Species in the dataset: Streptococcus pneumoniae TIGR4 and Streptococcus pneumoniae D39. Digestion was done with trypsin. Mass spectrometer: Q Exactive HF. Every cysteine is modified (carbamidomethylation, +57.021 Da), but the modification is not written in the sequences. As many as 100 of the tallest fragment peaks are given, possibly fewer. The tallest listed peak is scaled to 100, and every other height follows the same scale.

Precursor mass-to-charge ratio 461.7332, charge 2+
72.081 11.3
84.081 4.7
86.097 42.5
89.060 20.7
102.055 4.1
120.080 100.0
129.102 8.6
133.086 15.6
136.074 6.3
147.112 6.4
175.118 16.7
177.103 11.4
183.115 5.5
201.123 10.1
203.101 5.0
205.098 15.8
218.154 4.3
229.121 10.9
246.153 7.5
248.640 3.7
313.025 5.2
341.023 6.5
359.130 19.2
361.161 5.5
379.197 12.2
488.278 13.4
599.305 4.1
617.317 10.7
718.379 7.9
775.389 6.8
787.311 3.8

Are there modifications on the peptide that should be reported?
The answer is no.

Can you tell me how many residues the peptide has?
The peptide has 8 residues.

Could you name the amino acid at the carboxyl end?
That is arginine (R).

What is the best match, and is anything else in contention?
FGTEELAR
Conf.: 99%

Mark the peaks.
175.118 -> y1; 246.153 -> y2; 488.278 -> y4; 617.317 -> y5; 718.379 -> y6; 775.389 -> y7; 205.098 -> b2; 599.305 -> y5-H2O; 379.197 -> y7-H2O(2+); 177.103 -> a2; 86.097 -> imm. L/I; 102.055 -> imm. E; 120.080 -> imm. F

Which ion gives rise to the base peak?
The ion imm. F accounts for m/z 120.080: the immonium ion of phenylalanine.

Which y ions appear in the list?
y1, y2, y4, y5, y6 and y7.

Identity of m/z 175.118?
m/z 175.118: y1, the last residue (R), charge 1+.